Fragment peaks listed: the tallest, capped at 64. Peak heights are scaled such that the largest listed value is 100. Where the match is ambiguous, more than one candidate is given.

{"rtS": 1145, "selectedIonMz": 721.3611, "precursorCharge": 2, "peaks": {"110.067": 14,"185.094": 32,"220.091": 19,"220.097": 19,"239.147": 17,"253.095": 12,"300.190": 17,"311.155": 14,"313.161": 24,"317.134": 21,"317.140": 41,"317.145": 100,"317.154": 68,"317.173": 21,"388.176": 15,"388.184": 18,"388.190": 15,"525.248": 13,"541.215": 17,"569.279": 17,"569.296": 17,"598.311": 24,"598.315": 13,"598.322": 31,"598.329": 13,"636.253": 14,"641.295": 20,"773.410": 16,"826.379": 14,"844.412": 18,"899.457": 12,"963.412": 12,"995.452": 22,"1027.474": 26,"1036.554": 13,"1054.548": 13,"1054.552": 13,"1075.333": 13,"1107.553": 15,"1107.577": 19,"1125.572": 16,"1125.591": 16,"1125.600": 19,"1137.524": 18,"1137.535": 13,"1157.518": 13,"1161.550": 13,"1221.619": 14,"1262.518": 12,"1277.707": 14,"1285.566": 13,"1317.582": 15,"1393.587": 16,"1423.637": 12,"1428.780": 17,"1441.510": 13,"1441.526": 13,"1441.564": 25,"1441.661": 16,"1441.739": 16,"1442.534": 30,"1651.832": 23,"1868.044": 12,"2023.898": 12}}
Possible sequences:
* LTLDEGGSAPLAPSN (fairly high, 90%)
Modifications: none
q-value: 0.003
Organism: Homo sapiens
Observed mass: 1440.708 Da
Order taken from the database: L1-A9, P10-L11, S14-N15
Annotated peaks:
  220.09 y2
  317.15 y3
  388.18 y4
  598.32 y6
  826.38 b9-H2O
  844.41 b9
  1054.55 b11
  1107.58 b12-H2O
  1125.57 b12

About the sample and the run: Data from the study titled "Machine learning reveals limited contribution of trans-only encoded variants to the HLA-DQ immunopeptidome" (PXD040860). The sample analysed here came from Homo sapiens. These peptides were analyzed without prior protease digestion. Run on TripleTOF 5600.